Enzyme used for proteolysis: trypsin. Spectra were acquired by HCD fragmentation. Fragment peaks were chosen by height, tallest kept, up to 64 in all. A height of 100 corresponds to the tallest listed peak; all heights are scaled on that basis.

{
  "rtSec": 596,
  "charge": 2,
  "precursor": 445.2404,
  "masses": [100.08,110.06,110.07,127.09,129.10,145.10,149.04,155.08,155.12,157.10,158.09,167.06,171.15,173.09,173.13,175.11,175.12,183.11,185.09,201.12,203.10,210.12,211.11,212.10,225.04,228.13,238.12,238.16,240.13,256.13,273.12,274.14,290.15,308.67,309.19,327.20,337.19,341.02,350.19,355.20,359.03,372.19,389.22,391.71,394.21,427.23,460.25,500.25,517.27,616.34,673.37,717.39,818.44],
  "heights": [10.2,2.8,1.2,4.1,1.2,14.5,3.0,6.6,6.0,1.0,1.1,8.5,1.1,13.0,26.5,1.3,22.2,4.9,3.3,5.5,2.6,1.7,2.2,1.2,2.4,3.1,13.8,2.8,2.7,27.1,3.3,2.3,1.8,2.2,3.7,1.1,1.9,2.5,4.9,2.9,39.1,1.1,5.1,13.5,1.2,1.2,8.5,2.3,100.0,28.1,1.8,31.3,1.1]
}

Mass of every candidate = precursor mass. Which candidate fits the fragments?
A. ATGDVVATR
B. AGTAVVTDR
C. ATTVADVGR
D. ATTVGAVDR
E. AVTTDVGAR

Option D. The b and y ion matches total 4 for A, 3 for B, 8 for C, 11 for D and 3 for E.

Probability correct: 99%
Peaks accounted for: y5 = 517.27 | y7 = 717.39 | y6 = 616.34 | b3-H2O = 256.13 | TV-CO internal = 173.13 | y1 = 175.12 | a2 = 145.10 | b2 = 173.09 | y4 = 460.25 | b2-H2O = 155.08 | TV internal = 201.12 | y3 = 389.22 | TV-H2O internal = 183.11 | y7-H2O²⁺ = 350.19 | y2-NH3 = 273.12 | TT-H2O internal = 185.09 | VGA internal = 228.13 | b4-H2O = 355.20 | TT internal = 203.10 | y5-NH3 = 500.25 | b3 = 274.14 | y6²⁺ = 308.67 | y2 = 290.15 | TT-CO internal = 175.11 | VG-CO internal = 129.10 | VGAV internal = 327.20 | y1-NH3 = 158.09 | y3-NH3 = 372.19 | y8 = 818.44 | VG internal = 157.10